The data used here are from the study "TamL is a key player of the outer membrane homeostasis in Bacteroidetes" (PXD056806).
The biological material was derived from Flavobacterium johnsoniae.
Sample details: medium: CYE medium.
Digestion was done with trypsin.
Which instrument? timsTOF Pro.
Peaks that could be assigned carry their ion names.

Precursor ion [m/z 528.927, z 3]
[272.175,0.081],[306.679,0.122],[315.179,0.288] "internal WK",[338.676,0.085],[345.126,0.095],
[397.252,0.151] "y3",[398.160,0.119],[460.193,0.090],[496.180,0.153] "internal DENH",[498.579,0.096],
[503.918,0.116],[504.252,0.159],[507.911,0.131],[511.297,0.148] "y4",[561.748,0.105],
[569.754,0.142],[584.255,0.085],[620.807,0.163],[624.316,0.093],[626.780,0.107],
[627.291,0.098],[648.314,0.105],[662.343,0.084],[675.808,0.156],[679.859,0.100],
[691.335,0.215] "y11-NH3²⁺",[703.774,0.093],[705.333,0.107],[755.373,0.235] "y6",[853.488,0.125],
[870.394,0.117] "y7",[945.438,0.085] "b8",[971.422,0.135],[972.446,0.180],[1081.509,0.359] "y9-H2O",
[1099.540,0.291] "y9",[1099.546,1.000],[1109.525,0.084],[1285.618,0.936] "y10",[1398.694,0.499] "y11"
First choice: GEIWKTDDENHIK
Match probability: 99%
Mods: none
Theoretical neutral mass: 1583.7580 Da
Bond coverage: 8 of 12
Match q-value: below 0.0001
Source protein: DUF3221 domain-containing protein (SAMN05444388_11147, A0A1M5TA85)
Position in protein: 85-97
Neutral mass: 1583.759 Da
Stretches of unproven order: G1-E2, K5-T6, H11-K13